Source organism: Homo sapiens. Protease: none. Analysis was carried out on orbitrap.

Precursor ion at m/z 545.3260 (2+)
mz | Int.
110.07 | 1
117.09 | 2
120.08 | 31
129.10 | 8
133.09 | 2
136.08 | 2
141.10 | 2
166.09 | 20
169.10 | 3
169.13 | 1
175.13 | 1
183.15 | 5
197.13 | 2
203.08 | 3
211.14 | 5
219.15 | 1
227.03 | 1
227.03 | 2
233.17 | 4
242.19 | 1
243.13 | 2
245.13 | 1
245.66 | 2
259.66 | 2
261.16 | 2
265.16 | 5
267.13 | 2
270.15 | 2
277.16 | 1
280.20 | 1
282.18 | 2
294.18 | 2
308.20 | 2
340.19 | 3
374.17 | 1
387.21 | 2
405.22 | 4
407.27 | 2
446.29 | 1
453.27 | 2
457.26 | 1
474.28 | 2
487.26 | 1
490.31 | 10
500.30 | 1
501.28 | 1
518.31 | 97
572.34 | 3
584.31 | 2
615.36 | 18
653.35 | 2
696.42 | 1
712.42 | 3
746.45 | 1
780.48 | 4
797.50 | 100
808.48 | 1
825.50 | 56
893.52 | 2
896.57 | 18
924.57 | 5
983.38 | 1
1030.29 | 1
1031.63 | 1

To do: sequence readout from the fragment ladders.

The neutral mass of the precursor (m/z 545.3260, 2+) is 1088.637 Da.

Starting from water plus a proton (19.018), the y series reads from the C-terminus:
y1 166.09: +147.07 = F
y2 265.16: +99.07 = V
y(n) 572.34: +307.18 = a stretch that the mass alone does not identify
Last y ion to whole peptide (MH+): 517.30 = a stretch that the mass alone does not identify

b fragments, read from the N-terminus, starting with one proton (1.007):
b(n) 405.22: +404.21 = a stretch that the mass alone does not identify
b(n) 518.31: +113.09 = L/I
b(n) 615.36: +97.05 = P
b(n) 712.42: +97.06 = P
b(n) 825.50: +113.08 = L/I
b(n) 924.57: +99.07 = V
Mass difference, last b ion to MH+ minus H2O: 147.06 = F

These steps get as far as <gap 404.21>LPPLVF, leaving the gaps open. Leu and Ile weigh the same, so both are written L.

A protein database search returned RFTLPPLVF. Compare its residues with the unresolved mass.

404.21 = RFT (calculated 404.217)
Whole peptide: calculated 1088.638 Da, measured 1088.637.

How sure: 0.99
Peak labels: 166.09 -> y1, 265.16 -> y2, 572.34 -> y5, 405.22 -> b3, 518.31 -> b4, 259.66 -> b4^2+, 615.36 -> b5, 712.42 -> b6, 825.50 -> b7, 924.57 -> b8, 387.21 -> b3-H2O, 500.30 -> b4-H2O, 501.28 -> b4-NH3, 808.48 -> b7-NH3, 490.31 -> a4, 797.50 -> a7, 896.57 -> a8, 183.15 -> LP-CO internal, 211.14 -> LP internal, 308.20 -> LPP internal, 407.27 -> PPLV internal, 120.08 -> immonium F